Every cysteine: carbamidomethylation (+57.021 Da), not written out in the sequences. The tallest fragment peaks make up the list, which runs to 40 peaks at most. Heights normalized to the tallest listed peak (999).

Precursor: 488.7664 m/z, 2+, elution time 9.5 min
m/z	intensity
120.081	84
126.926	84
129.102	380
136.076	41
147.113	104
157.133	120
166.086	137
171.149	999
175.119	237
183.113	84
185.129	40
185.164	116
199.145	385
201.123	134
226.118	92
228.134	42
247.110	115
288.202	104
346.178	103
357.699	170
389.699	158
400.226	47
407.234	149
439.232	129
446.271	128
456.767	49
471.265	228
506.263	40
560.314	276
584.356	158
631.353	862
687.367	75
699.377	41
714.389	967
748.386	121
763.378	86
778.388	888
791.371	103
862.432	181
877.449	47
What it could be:
1) VVM[Oxidation]ANSAIR	99%
Formula: C40H73N13O13S
Theoretical neutral mass: 975.5172 Da
Precursor error: +1.1 ppm
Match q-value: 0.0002
Protein: Major vault protein (MVP, A0A2B4S2W7)
Position in protein: 123-131
Measured neutral mass: 975.518 Da
Stretches of unproven order: S6-A7
Interpreted peaks:
175.119	y1
288.202	y2
446.271	y4
560.314	y5
631.353	y6
778.388	y7
389.699	y7++
877.449	y8
439.232	y8++
199.145	b2
346.178	b3
714.389	y7-CH4SO
357.699	y7-CH4SO++
407.234	y8-CH4SO++
171.149	a2
456.767	prec-CH4SO++
157.133	internal AI-CO
185.129	internal AI
247.110	internal VM[Oxidation]

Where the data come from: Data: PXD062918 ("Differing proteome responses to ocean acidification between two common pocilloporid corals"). The sample under study is from Stylophora pistillata. Experimental condition: material: whole body tissue; treatment: seawater pCO2 ~940 ppm; time: 62 days; medium: seawater at 28 C; method: Q Exactive HF, label-free. Proteolysis: trypsin. Dissociation method: HCD.